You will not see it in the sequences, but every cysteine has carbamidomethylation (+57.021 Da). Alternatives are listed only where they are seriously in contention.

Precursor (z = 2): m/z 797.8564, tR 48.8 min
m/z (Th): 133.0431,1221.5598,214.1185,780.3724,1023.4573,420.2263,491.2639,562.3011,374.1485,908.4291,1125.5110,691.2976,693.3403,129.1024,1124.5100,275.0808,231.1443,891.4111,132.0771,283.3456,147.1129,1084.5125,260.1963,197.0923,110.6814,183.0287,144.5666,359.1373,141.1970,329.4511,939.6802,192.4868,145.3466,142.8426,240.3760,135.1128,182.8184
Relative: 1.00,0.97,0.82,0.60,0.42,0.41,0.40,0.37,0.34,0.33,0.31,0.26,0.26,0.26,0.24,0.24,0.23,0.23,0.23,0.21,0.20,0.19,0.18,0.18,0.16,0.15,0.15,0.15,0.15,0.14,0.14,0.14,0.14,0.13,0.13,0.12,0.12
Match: VNCPTDQSMAACLK
Conf.: 0.99
Modifications: only the fixed ones; Molecular formula: C63H107N19O23S3; Calculated mass: 1593.6949 Da; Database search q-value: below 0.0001; Measured neutral mass: 1593.698 Da
Assigned peaks: 129.1024 y1-H2O, 133.0431 imm. C(cam), 147.1129 y1, 197.0923 b2-NH3, 214.1185 b2, 260.1963 y2, 275.0808 int(NC), 359.1373 int(CPT), 374.1485 b3, 420.2263 y3, 491.2639 y4, 562.3011 y5, 691.2976 y12^2, 693.3403 y6, 780.3724 y7, 891.4111 y8-NH3, 908.4291 y8, 1023.4573 y9, 1124.5100 y10, 1125.5110 y10 isotope, 1221.5598 y11

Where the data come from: The sample was sourced from Dicentrarchus labrax. Conditions of this sample: material: liver; time: 85 days of feeding. Digestion enzyme: trypsin. The measurements were made on Q Exactive.